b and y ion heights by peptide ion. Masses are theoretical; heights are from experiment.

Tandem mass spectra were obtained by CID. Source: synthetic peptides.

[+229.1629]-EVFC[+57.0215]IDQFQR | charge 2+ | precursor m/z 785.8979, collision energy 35
x=303.178, height=1, id=y(2)+
x=359.213, height=25, id=b(1)+
x=450.246, height=3, id=y(3)+
x=458.281, height=20, id=b(2)+
x=578.305, height=97, id=y(4)+
x=605.350, height=17, id=b(3)+
x=606.795, height=4, id=y(9)++
x=693.331, height=8, id=y(5)+
x=765.380, height=16, id=b(4)+
x=806.416, height=6, id=y(6)+
x=878.464, height=14, id=b(5)+
x=966.446, height=14, id=y(7)+
x=993.491, height=100, id=b(6)+
x=1113.515, height=27, id=y(8)+
x=1121.550, height=15, id=b(7)+
x=1212.583, height=21, id=y(9)+
x=1268.618, height=7, id=b(8)+
x=1396.677, height=8, id=b(9)+

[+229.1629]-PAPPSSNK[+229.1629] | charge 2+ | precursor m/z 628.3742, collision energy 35
x=327.223, height=2, id=b(1)+
x=376.276, height=6, id=y(1)+
x=381.221, height=2, id=y(5)++
x=398.260, height=55, id=b(2)+
x=429.748, height=16, id=y(6)++
x=465.266, height=1, id=y(7)++
x=490.319, height=6, id=y(2)+
x=495.313, height=3, id=b(3)+
x=577.351, height=6, id=y(3)+
x=592.366, height=4, id=b(4)+
x=664.383, height=5, id=y(4)+
x=679.398, height=1, id=b(5)+
x=761.435, height=13, id=y(5)+
x=858.488, height=100, id=y(6)+
x=880.473, height=4, id=b(7)+
x=929.525, height=5, id=y(7)+

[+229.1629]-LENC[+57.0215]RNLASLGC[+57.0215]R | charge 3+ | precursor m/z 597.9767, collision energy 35
x=175.119, height=3, id=y(1)+
x=296.647, height=2, id=y(5)++
x=335.150, height=5, id=y(2)+
x=343.254, height=27, id=b(1)+
x=392.171, height=27, id=y(3)+
x=445.729, height=5, id=y(8)++
x=451.739, height=71, id=b(5)++
x=472.297, height=63, id=b(2)+
x=505.255, height=22, id=y(4)+
x=508.761, height=41, id=b(6)++
x=523.780, height=14, id=y(9)++
x=565.303, height=44, id=b(7)++
x=586.340, height=53, id=b(3)+
x=600.821, height=10, id=b(8)++
x=603.795, height=5, id=y(10)++
x=644.337, height=83, id=b(9)++
x=660.817, height=100, id=y(11)++
x=663.324, height=93, id=y(6)+
x=700.880, height=41, id=b(10)++
x=725.338, height=46, id=y(12)++
x=729.390, height=93, id=b(11)++
x=746.370, height=29, id=b(4)+
x=776.408, height=42, id=y(7)+
x=809.406, height=64, id=b(12)++
x=890.451, height=58, id=y(8)+
x=902.472, height=3, id=b(5)+

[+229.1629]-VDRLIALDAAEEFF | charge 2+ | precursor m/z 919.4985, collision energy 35
x=313.155, height=2, id=y(2)+
x=444.266, height=7, id=b(2)+
x=505.832, height=3, id=b(7)++
x=598.864, height=9, id=b(9)++
x=600.367, height=2, id=b(3)+
x=634.382, height=11, id=b(10)++
x=698.904, height=36, id=b(11)++
x=713.451, height=2, id=b(4)+
x=763.425, height=100, id=b(12)++
x=826.535, height=9, id=b(5)+
x=828.341, height=1, id=y(7)+
x=836.959, height=55, id=b(13)++
x=897.572, height=10, id=b(6)+
x=1010.656, height=9, id=b(7)+
x=1125.683, height=16, id=b(8)+
x=1196.720, height=4, id=b(9)+
x=1267.757, height=6, id=b(10)+
x=1394.731, height=6, id=y(12)+
x=1396.800, height=6, id=b(11)+
x=1509.758, height=2, id=y(13)+
x=1525.842, height=6, id=b(12)+

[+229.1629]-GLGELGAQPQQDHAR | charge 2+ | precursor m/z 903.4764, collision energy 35
x=287.192, height=9, id=b(1)+
x=383.215, height=69, id=y(3)+
x=400.276, height=13, id=b(2)+
x=457.297, height=11, id=b(3)+
x=498.242, height=4, id=y(4)+
x=586.340, height=56, id=b(4)+
x=610.810, height=2, id=y(11)++
x=626.300, height=4, id=y(5)+
x=699.424, height=31, id=b(5)+
x=754.359, height=2, id=y(6)+
x=756.445, height=29, id=b(6)+
x=780.902, height=11, id=b(13)++
x=816.421, height=13, id=b(14)++
x=827.482, height=40, id=b(7)+
x=851.412, height=84, id=y(7)+
x=955.541, height=100, id=b(8)+
x=979.470, height=13, id=y(8)+
x=1050.508, height=11, id=y(9)+
x=1052.594, height=4, id=b(9)+
x=1107.529, height=40, id=y(10)+
x=1180.652, height=7, id=b(10)+
x=1220.613, height=31, id=y(11)+
x=1308.711, height=7, id=b(11)+
x=1349.656, height=4, id=y(12)+
x=1406.677, height=20, id=y(13)+
x=1423.738, height=67, id=b(12)+
x=1519.761, height=2, id=y(14)+
x=1560.797, height=4, id=b(13)+
x=1631.834, height=9, id=b(14)+

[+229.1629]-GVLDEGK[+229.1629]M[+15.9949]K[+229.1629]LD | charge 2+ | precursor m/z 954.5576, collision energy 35
x=287.192, height=3, id=b(1)+
x=386.260, height=12, id=b(2)+
x=499.344, height=13, id=b(3)+
x=579.350, height=3, id=b(7)++
x=583.354, height=6, id=y(6)++
x=604.387, height=7, id=y(3)+
x=614.371, height=100, id=b(4)+
x=647.876, height=30, id=y(7)++
x=705.389, height=4, id=y(8)++
x=743.414, height=32, id=b(5)+
x=751.422, height=4, id=y(4)+
x=761.931, height=5, id=y(9)++
x=800.435, height=23, id=b(6)+
x=811.465, height=4, id=y(10)++
x=831.497, height=32, id=b(9)++
x=888.039, height=83, id=b(10)++
x=1108.680, height=3, id=y(5)+
x=1157.693, height=13, id=b(7)+
x=1165.702, height=17, id=y(6)+
x=1294.744, height=35, id=y(7)+
x=1304.728, height=4, id=b(8)+
x=1409.771, height=6, id=y(8)+
x=1522.855, height=4, id=y(9)+
x=1621.923, height=2, id=y(10)+
x=1661.986, height=1, id=b(9)+

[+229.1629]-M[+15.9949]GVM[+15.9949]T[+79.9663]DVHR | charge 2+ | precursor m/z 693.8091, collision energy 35
x=312.178, height=22, id=y(2)+
x=377.206, height=10, id=b(1)+
x=411.246, height=100, id=y(3)+
x=434.227, height=6, id=b(2)+
x=477.199, height=2, id=y(7)++
x=505.710, height=8, id=y(8)++
x=526.273, height=87, id=y(4)+
x=533.295, height=10, id=b(3)+
x=606.753, height=5, id=b(8)++
x=680.331, height=6, id=b(4)+
x=854.323, height=5, id=y(6)+
x=861.345, height=6, id=b(5)+
x=953.391, height=2, id=y(7)+
x=976.372, height=51, id=b(6)+
x=1010.413, height=11, id=y(8)+
x=1075.440, height=18, id=b(7)+
x=1212.499, height=25, id=b(8)+

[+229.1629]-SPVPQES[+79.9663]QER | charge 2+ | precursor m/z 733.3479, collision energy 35
x=304.162, height=19, id=y(2)+
x=317.202, height=39, id=b(1)+
x=364.634, height=2, id=y(5)++
x=414.255, height=5, id=b(2)+
x=428.663, height=4, id=y(6)++
x=432.220, height=21, id=y(3)+
x=477.190, height=8, id=y(7)++
x=513.323, height=100, id=b(3)+
x=526.724, height=10, id=y(8)++
x=575.250, height=10, id=y(9)++
x=599.219, height=22, id=y(4)+
x=610.376, height=11, id=b(4)+
x=738.435, height=4, id=b(5)+
x=856.320, height=12, id=y(6)+
x=867.477, height=20, id=b(6)+
x=953.372, height=70, id=y(7)+
x=1034.476, height=10, id=b(7)+
x=1052.441, height=24, id=y(8)+
x=1149.494, height=24, id=y(9)+
x=1162.534, height=2, id=b(8)+
x=1291.577, height=13, id=b(9)+

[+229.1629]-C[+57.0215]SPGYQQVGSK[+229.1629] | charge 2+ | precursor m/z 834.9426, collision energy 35
x=376.276, height=18, id=y(1)+
x=390.201, height=40, id=b(1)+
x=463.308, height=14, id=y(2)+
x=477.233, height=47, id=b(2)+
x=519.793, height=5, id=y(7)++
x=520.329, height=69, id=y(3)+
x=574.286, height=3, id=b(3)+
x=619.398, height=38, id=y(4)+
x=631.307, height=10, id=b(4)+
x=640.346, height=8, id=y(10)++
x=747.456, height=25, id=y(5)+
x=794.370, height=24, id=b(5)+
x=875.515, height=20, id=y(6)+
x=922.429, height=28, id=b(6)+
x=1038.578, height=9, id=y(7)+
x=1050.488, height=36, id=b(7)+
x=1095.600, height=11, id=y(8)+
x=1149.556, height=39, id=b(8)+
x=1192.652, height=100, id=y(9)+
x=1206.578, height=10, id=b(9)+
x=1279.684, height=38, id=y(10)+
x=1293.609, height=12, id=b(10)+

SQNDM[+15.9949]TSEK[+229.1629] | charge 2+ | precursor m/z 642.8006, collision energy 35
x=216.098, height=19, id=b(2)+
x=330.141, height=5, id=b(3)+
x=376.276, height=85, id=y(1)+
x=420.720, height=5, id=y(5)++
x=445.168, height=19, id=b(4)+
x=478.234, height=7, id=y(6)++
x=505.318, height=54, id=y(2)+
x=535.255, height=73, id=y(7)++
x=592.203, height=100, id=b(5)+
x=599.285, height=12, id=y(8)++
x=693.251, height=79, id=b(6)+
x=780.283, height=7, id=b(7)+
x=840.433, height=37, id=y(5)+
x=909.325, height=13, id=b(8)+
x=955.460, height=29, id=y(6)+
x=1069.503, height=38, id=y(7)+

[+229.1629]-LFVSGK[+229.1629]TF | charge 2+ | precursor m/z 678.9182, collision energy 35
x=343.254, height=60, id=b(1)+
x=384.726, height=1, id=y(5)++
x=490.323, height=64, id=b(2)+
x=507.795, height=1, id=y(7)++
x=545.855, height=71, id=b(6)++
x=589.391, height=63, id=b(3)+
x=596.379, height=70, id=b(7)++
x=624.392, height=8, id=y(3)+
x=681.413, height=4, id=y(4)+
x=733.445, height=5, id=b(5)+
x=768.445, height=86, id=y(5)+
x=867.514, height=56, id=y(6)+
x=1014.582, height=100, id=y(7)+

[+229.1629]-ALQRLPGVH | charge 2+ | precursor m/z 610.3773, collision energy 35
x=301.207, height=2, id=b(1)+
x=349.729, height=2, id=b(4)++
x=406.271, height=1, id=b(5)++
x=409.219, height=4, id=y(4)+
x=414.291, height=2, id=b(2)+
x=483.308, height=3, id=b(7)++
x=522.303, height=2, id=y(5)+
x=532.843, height=9, id=b(8)++
x=542.350, height=100, id=b(3)+
x=698.451, height=3, id=b(4)+
x=806.463, height=2, id=y(7)+
x=811.535, height=4, id=b(5)+
x=919.547, height=3, id=y(8)+
x=1064.678, height=8, id=b(8)+